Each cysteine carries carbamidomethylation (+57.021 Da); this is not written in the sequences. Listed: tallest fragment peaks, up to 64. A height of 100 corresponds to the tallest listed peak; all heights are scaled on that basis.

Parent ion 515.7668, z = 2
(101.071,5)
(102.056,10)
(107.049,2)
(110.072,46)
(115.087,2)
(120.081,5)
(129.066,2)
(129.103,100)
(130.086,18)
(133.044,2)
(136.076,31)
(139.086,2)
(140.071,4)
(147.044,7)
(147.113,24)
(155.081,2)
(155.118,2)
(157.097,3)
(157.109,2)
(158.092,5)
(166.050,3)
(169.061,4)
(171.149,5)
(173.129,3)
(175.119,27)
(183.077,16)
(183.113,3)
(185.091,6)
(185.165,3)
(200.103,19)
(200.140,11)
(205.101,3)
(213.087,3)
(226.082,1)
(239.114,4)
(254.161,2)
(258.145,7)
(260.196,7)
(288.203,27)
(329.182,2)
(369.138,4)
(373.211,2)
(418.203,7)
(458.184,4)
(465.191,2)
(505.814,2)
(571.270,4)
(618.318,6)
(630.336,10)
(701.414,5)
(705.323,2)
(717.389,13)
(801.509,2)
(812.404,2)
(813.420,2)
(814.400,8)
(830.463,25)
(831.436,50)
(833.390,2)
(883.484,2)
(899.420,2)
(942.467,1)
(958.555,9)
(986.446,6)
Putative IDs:
  AQNSIVQDR 0.95
Modifications: none | Formula: C41H71N15O16 | Monoisotopic mass: 1029.5203 Da | Error: -1.2 ppm | Protein: Dynein heavy chain, putative (Tb11.02.0760, Q386I6) | Residues: 1244-1252 | Taxon: Trypanosoma brucei | Measured neutral mass: 1029.519 Da
Peaks accounted for: {"101.071": "immonium Q", "157.109": "y(1)-H2O", "158.092": "y(1)-NH3", "175.119": "y(1)", "183.077": "b(2)-NH3", "200.103": "b(2)", "418.203": "y(3)", "717.389": "y(6)", "813.420": "y(7)-H2O", "814.400": "y(7)-NH3", "831.436": "y(7)", "942.467": "y(8)-NH3"}

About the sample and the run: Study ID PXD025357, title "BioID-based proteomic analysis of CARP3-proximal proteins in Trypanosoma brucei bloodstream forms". The sample was taken from Trypanosoma brucei. Sample details: material: cells; time: bloodstream form. Digestion enzyme: trypsin. The instrument was Q Exactive. Where isotope peaks gave a fragment's charge, it was converted to its singly charged m/z.